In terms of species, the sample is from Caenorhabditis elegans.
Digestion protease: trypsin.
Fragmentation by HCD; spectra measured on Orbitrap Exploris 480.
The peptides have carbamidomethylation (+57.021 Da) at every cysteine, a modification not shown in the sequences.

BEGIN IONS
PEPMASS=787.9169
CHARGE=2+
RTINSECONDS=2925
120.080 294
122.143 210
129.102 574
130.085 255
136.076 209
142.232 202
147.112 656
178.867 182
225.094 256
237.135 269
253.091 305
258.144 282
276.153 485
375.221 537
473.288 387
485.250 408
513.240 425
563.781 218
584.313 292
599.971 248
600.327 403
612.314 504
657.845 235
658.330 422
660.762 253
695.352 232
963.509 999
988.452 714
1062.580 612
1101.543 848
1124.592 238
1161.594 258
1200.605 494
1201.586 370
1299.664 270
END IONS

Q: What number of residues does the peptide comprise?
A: 13 amino acid residues.

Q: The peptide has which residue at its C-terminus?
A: K = lysine.

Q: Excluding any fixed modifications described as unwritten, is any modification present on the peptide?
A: No, none to report.

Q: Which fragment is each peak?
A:
m/z 120.080: immonium F
m/z 129.102: y1-H2O
m/z 130.085: y1-NH3
m/z 147.112: y1
m/z 237.135: int HV
m/z 253.091: int DH
m/z 258.144: y2-H2O
m/z 276.153: y2
m/z 375.221: y3
m/z 485.250: a4
m/z 513.240: b4
m/z 584.313: a5
m/z 600.327: y10²⁺
m/z 612.314: b5
m/z 657.845: y11²⁺
m/z 963.509: y8
m/z 988.452: b8
m/z 1062.580: y9
m/z 1101.543: b9
m/z 1200.605: b10
m/z 1299.664: b11

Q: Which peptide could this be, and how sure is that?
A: {"LFDHVFNDIVVEK": "secure"}